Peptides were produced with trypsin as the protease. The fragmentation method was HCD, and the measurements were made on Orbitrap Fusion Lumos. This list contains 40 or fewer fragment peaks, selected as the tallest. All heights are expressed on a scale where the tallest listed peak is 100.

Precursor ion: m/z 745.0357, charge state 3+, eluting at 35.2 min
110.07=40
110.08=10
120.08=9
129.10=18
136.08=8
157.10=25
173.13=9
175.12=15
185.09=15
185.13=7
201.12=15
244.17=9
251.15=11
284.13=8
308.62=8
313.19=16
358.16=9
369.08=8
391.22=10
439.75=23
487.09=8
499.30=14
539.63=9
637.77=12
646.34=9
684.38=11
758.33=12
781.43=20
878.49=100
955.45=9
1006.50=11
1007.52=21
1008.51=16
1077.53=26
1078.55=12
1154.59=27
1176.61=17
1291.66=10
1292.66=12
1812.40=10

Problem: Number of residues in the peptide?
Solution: The peptide has 20 residues.

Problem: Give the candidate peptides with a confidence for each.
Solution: PSSEDEIALHFEPPNAPLNR, 99%

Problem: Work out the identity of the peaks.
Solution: 878.49 (y8+), 110.07 (imm. H), 1154.59 (y10+), 157.10 (a2+), 439.75 (y8++), 1007.52 (y9+), 781.43 (y7+), 175.12 (y1+), 185.09 (b2+), 499.30 (y4+), 1292.66 (y11+ isotope), 758.33 (b7+), 251.15 (int. LH), 684.38 (y6+), 391.22 (y7++), 1291.66 (y11+), 120.08 (imm. F), 358.16 (int. DEI), 646.34 (y11++), 185.13 (int. IA)

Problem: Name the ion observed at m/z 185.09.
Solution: m/z 185.09 represents b2+, namely the first 2 residues (PS), charge 1+.

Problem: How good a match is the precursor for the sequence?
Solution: Calc. m/z 745.0343, error +1.9 ppm.

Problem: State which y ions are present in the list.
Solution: y1, y4, y6, y7, y8, y9, y10 and y11.